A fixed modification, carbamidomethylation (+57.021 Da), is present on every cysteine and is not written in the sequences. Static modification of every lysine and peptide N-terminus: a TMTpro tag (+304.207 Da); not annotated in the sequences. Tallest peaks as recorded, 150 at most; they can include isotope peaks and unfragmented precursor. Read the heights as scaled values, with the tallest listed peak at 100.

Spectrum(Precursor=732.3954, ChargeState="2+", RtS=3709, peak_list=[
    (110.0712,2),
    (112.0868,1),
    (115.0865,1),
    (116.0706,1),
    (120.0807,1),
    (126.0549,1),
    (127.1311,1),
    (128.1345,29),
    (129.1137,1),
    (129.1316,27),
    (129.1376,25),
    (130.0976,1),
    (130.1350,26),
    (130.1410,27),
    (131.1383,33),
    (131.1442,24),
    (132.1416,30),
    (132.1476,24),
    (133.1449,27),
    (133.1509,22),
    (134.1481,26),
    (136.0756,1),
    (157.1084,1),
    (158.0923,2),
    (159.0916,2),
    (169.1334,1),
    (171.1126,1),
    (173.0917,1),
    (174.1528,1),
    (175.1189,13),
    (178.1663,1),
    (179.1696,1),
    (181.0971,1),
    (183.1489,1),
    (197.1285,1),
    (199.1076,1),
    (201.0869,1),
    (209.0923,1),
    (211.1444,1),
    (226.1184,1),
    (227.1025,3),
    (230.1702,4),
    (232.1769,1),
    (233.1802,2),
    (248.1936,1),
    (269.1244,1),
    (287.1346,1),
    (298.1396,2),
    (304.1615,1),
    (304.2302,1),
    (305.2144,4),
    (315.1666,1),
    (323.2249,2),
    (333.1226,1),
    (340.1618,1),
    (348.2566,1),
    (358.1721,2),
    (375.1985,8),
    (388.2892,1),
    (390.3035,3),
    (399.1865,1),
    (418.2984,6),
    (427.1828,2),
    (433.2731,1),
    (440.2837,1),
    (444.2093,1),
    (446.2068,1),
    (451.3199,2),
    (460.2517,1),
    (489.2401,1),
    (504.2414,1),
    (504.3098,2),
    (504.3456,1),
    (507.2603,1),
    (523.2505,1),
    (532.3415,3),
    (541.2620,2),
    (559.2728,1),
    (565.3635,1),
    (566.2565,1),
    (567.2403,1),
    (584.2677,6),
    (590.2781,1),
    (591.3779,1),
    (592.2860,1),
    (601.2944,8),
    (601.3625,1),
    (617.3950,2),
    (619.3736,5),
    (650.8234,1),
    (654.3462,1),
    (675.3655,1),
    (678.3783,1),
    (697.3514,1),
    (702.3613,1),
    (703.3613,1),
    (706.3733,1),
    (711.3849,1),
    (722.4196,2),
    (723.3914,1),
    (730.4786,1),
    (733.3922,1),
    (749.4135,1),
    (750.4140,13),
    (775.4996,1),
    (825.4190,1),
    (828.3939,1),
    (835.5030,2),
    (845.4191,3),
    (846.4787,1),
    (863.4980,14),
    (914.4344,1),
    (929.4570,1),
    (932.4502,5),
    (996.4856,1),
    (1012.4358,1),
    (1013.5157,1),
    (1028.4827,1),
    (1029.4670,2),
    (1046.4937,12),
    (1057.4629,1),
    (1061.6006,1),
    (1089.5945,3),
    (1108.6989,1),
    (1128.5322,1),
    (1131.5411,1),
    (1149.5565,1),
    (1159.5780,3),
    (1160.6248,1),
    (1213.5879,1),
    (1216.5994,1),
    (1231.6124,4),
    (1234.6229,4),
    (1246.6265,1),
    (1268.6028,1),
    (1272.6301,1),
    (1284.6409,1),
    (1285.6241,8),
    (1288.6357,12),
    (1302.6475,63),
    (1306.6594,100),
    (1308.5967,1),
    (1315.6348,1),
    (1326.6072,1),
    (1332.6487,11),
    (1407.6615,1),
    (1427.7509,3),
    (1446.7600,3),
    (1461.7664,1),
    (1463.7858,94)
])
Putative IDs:
1. LNSMLPEAER [confident]
Modified residues: only the fixed ones
Calculated mass: 1462.7775 Da
Matched intensity: 66%
Backbone bonds with an ion: 9 of 9
Explained peaks:
ion	m/z
imm R-NH3	112.0868
tag reporter	127.1311
tag reporter	128.1345
imm R	129.1137
tag reporter	129.1316
tag reporter	129.1376
tag reporter	130.1350
tag reporter	130.1410
tag reporter	131.1383
tag reporter	131.1442
tag reporter	132.1416
tag reporter	132.1476
tag reporter	133.1449
tag reporter	133.1509
tag reporter	134.1481
y1-H2O	157.1084
y1-NH3	158.0923
y1	175.1189
y2-NH3	287.1346
int(PEA)	298.1396
y2	304.1615
intact tag	305.2144
int(NSM)	333.1226
y3-NH3	358.1721
y3	375.1985
a1	390.3035
b1	418.2984
int(PEAE)	427.1828
int(NSML)	446.2068
y4	504.2414
a2	504.3456
b2	532.3415
y5-NH3	584.2677
a3	591.3779
y5	601.2944
b3-H2O	601.3625
b3	619.3736
y6-NH3	697.3514
a4	722.4196
precursor-H2O++	723.3914
b4	750.4140
y7-NH3	828.3939
a5	835.5030
y7	845.4191
b5-NH3	846.4787
b5	863.4980
y8-H2O	914.4344
y8	932.4502
y9-H2O	1028.4827
y9-NH3	1029.4670
y9	1046.4937
a7	1061.6006
b7	1089.5945
b8	1160.6248
precursor	1463.7858

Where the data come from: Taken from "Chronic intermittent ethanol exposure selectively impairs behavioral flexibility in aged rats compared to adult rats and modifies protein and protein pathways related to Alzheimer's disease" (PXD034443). In terms of species, the sample is from Rattus norvegicus. Sample conditions: material: hippocampus; time: aged (70 weeks old at start); tmt mix: ethanol gavage and water gavage rats; fraction: 2. Proteins were cut into peptides with trypsin. Instrument: Q Exactive HF.